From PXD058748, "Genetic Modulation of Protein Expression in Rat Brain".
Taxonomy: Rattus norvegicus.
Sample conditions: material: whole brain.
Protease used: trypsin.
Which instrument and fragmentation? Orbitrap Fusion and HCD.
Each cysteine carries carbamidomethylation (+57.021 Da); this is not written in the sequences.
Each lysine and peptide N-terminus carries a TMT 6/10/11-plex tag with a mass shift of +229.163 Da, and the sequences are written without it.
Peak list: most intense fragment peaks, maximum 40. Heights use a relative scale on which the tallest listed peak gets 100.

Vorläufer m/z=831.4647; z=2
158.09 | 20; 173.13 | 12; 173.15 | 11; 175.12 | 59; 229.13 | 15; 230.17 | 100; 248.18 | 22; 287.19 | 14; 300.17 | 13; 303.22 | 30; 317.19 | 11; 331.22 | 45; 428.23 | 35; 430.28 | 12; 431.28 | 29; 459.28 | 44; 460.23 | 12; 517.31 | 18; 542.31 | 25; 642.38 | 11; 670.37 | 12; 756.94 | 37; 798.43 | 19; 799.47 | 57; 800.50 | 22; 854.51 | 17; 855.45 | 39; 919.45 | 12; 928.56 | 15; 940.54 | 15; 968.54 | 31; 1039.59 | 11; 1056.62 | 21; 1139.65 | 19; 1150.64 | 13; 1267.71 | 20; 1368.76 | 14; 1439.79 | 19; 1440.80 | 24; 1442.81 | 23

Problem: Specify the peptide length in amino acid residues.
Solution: Number of residues: 13.

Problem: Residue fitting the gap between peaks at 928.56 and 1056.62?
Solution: The gap equals 128.06 and corresponds to glutamine (Q), which has a residue mass of 128.06.

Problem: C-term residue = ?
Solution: Arginine, symbol R.

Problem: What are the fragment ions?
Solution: 158.09: y1-NH3, 175.12: y1, 229.13: y2-NH3, 230.17: whole tag, 300.17: y3-NH3, 303.22: a1, 317.19: y3, 331.22: b1, 430.28: y4, 431.28: a2, 459.28: b2, 517.31: y5, 542.31: b3-CH4SO, 670.37: b4-CH4SO, 798.43: b5-CH4SO, 799.47: precursor-CH4SO++, 800.50: y8, 855.45: b6-CH4SO, 919.45: b6, 928.56: y9, 968.54: b7-CH4SO, 1039.59: y10-NH3, 1056.62: y10, 1139.65: y11-CH4SO, 1267.71: y12-CH4SO

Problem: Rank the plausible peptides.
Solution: TQM(+15.99)QQGLISIAAR
Reliability: secure, 99%